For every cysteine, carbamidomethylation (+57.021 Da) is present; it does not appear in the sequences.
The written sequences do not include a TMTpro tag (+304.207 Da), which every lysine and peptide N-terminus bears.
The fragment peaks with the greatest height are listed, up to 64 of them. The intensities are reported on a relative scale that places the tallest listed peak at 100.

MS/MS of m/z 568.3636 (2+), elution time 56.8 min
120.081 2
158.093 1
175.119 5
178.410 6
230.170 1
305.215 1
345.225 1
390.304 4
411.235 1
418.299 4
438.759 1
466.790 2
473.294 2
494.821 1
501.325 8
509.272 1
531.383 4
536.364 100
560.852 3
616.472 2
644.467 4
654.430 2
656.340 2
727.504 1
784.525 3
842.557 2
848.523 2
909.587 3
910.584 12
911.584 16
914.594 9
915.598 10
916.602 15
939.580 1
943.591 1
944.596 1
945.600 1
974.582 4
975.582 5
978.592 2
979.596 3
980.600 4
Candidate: ILLM[Oxidation]GLR
Estimated confidence: high, 90%
Modifications: oxidation on M4 | Order not shown by the fragments: none
Peaks accounted for: y1 (175.119); y3 (345.225); b1 (418.299); b2 (531.383); b3 (644.467); b5 (848.523); y1-17 (158.093); y6-64 (654.430); b4-64 (727.504); b5-64 (784.525); b6-18 (943.591); a1 (390.304); a3 (616.472); parent-64^2 (536.364); intact tag (305.215); b6-18 iso1 (944.596); b6-18 iso2 (945.600)

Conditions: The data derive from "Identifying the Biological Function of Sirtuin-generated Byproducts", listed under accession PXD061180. Organism(s): Homo sapiens. Experimental condition: strain: HCT116; material: cell lysate; extract: soluble fraction after 48-58 °C heat gradient; multiplexed treatments: water control, O-acetyl-ADP-ribose, ADP-ribose, nicotinamide, NAD, AMP (1 mM each). Protease for the digest: trypsin. Acquired on Orbitrap Fusion Lumos with HCD.